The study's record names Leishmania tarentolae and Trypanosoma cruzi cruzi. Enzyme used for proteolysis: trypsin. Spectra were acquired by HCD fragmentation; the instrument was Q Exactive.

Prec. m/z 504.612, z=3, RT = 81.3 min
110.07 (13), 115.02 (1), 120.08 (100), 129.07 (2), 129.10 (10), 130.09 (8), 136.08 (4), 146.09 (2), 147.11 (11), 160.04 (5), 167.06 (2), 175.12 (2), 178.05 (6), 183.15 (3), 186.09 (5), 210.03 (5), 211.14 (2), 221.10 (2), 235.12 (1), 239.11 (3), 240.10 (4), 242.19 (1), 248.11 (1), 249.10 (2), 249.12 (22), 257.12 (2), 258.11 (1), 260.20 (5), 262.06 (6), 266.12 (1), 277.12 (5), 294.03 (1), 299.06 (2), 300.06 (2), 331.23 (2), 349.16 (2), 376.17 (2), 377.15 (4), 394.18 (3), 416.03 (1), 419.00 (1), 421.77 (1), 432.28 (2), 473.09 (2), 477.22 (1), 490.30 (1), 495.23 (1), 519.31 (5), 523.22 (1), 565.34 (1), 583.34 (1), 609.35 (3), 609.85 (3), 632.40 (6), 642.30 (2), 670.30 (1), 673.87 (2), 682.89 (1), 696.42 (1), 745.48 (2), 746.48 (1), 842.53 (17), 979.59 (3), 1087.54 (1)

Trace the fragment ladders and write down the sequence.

The 3+ precursor ion, m/z 504.612, has neutral mass 1510.814 Da.

Series: y; read from: C-terminus; start: water plus a proton (19.018):
y1 147.11: +128.09 = K
y2 260.20: +113.09 = L/I
y3 331.23: +71.03 = A
y4 432.28: +101.05 = T
y5 519.31: +87.03 = S
y6 632.40: +113.09 = L/I
y7 745.48: +113.08 = L/I
y8 842.53: +97.05 = P
y9 979.59: +137.06 = H
Taking the last y ion from MH+ leaves 532.23 = an unresolved gap

b ions in order from the N-terminus, measured from a proton (1.007):
b2 277.12: +276.11 = maybe E + F; order not shown
b? 670.30: +393.18 = an unresolved gap

Joining the ladders at b 277.12 and y 979.59: 256.12 = a gap consistent with Q + Q

These singly charged ions give only part of the sequence: [gap 276.11][gap 256.12]HPLLSTALK. Mass does not tell L from I, so L stands for either.

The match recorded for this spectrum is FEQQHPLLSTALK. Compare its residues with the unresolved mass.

FE accounts for the 276.11 gap (calc. 276.111).
QQ accounts for the 256.12 gap (calc. 256.117).
Its calculated mass is 1510.814 Da, and the precursor gives 1510.814.

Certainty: high
Peak labels: {"y1+": 147.11, "y2+": 260.20, "y3+": 331.23, "y4+": 432.28, "y5+": 519.31, "y6+": 632.40, "y7+": 745.48, "y8+": 842.53, "y8++": 421.77, "y9+": 979.59, "y9++": 490.30, "y12++": 682.89, "b2+": 277.12, "b5+": 670.30, "y1-H2O+": 129.10, "y1-NH3+": 130.09, "y2-H2O+": 242.19, "y11-H2O++": 609.35, "y11-NH3++": 609.85, "y12-H2O++": 673.87, "a2+": 249.12, "a5+": 642.30, "PL-CO internal": 183.15, "PL internal": 211.14, "HP internal": 235.12, "EQ-H2O internal": 240.10, "QQ internal": 257.12, "EQ internal": 258.11, "QH internal": 266.12, "QQH internal": 394.18, "EQQH internal": 523.22, "PLLSTA internal": 583.34, "imm. H": 110.07, "imm. F": 120.08}